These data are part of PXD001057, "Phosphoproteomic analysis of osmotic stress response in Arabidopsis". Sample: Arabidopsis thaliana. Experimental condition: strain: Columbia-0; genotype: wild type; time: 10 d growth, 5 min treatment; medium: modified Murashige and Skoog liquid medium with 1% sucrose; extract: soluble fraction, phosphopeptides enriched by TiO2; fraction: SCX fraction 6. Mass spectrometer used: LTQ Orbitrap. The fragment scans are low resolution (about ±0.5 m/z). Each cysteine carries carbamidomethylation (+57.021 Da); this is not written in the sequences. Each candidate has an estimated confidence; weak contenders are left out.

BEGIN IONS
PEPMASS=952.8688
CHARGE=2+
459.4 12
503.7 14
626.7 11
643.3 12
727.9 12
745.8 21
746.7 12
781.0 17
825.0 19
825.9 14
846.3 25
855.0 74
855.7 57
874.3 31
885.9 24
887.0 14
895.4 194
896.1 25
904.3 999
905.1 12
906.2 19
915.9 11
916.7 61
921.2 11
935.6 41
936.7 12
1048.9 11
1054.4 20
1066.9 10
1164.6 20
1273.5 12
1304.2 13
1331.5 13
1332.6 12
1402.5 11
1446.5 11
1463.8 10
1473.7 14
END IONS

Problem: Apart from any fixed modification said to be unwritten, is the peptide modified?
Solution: Yes, specifically phosphorylation on S6 and phosphorylation on S9.

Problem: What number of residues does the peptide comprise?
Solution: 17 residues long.

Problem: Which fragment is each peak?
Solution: 745.8 y7 | 1164.6 y10 | 874.3 y15++ | 1463.8 y13-H3PO4 | 643.3 b7-H3PO4 | 904.3 prec-H3PO4++ | 746.7 y7 isotope

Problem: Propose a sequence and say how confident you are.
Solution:
* SAANDS(+79.97)DHS(+79.97)DLEASVVK, probability 0.98

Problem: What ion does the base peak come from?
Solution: Peak m/z 904.3 -> prec-H3PO4++: the whole peptide after loss of phosphoric acid.